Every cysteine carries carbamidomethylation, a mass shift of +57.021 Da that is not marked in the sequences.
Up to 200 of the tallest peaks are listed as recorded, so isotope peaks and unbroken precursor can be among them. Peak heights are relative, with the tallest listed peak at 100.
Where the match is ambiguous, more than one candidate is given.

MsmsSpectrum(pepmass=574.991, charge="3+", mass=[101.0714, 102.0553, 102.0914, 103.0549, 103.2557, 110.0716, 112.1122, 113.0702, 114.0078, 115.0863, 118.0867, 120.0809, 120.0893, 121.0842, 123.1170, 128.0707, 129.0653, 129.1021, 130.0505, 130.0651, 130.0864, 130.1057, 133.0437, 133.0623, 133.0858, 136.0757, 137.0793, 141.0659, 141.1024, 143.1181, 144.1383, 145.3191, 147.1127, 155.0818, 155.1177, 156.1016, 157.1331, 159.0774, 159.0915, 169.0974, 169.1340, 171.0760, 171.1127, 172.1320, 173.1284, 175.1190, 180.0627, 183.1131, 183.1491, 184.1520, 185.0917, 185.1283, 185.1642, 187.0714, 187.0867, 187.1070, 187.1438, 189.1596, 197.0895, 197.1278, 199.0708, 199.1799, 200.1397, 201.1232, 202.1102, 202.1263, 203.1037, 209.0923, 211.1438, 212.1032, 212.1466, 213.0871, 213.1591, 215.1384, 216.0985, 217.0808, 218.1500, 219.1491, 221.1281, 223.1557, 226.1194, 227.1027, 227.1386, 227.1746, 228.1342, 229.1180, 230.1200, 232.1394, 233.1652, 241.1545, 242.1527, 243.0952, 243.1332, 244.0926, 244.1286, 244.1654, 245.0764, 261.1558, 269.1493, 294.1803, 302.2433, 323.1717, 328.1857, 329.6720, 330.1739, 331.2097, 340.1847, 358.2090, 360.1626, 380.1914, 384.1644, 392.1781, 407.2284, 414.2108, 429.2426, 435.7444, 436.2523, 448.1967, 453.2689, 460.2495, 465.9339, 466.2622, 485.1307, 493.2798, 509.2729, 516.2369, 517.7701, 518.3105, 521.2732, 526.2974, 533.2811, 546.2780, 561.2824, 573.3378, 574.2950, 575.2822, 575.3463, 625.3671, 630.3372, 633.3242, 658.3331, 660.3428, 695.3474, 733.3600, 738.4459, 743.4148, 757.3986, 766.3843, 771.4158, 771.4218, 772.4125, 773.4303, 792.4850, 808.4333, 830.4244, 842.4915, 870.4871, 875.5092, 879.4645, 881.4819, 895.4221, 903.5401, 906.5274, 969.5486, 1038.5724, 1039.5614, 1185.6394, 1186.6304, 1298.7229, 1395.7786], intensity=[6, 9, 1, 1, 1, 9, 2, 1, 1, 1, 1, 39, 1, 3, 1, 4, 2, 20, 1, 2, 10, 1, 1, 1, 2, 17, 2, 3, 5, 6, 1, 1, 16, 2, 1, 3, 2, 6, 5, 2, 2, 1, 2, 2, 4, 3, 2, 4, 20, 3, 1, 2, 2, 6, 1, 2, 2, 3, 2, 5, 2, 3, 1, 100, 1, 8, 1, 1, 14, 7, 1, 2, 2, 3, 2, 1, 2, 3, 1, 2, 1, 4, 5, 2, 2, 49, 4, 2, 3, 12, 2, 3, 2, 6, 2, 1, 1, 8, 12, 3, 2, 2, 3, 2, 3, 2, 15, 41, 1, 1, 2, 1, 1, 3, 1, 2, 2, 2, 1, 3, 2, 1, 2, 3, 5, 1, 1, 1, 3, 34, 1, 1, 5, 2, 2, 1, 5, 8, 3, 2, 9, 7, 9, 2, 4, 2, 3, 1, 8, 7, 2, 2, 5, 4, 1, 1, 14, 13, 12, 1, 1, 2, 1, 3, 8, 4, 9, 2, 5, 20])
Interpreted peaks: y1+ +K (147.11); y2+ +N (261.16); y3+ +P (358.21); y4+ +A (429.24); y5+ +P (526.30); y6+ +V (625.37); y7+ +L (738.45); y8+ +H (875.51); y9+ +Y (1038.57); y10+ +F (1185.64); y11+ +I (1298.72); y12+ +P (1395.78); y12+++ (465.93); b2+ +DI (229.12); b3+ +V (328.19); y1-H2O+ (129.10); y1-NH3+ (130.09); y2-NH3+ (244.13); y5-NH3+ (509.27); b4-H2O+ (407.23); a2+ (201.12); int PA-CO (141.10); int PA (169.10); int VP-CO (169.13); int PI-CO (183.15); int IV-CO (185.16); int VP (197.13); int PI (211.14); int PN (212.10); int IV (213.16); int PAPN (380.19); int YHL (414.21); int FYH (448.20); int PIFY (521.27); int IFYH (561.28); int PIFYH (658.33); int PIFYHL (771.42); imm. H (110.07); imm. F (120.08); imm. Y (136.08); imm. F isotope (121.08); imm. Y isotope (137.08); int PI-CO isotope (184.15); a2+ isotope (202.13); int PI isotope (212.15); b2+ isotope (230.12); int PIFYHL isotope (772.41)
Best hit: DIVPIFYHLVPAPNK
Conf.: 0.99
Not ruled out: none close
Modified residues: none
Chemical formula: C84H127N19O20
Monoisotopic mass: 1721.9505 Da
Explained intensity: 61%
Organism: Danio rerio
Residues the ladder does not order: D1-I2

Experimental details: The sample originates from Danio rerio. Enzyme: trypsin. The measurements were made on Q Exactive. Charge deconvolution was applied to those fragments whose charge was readable.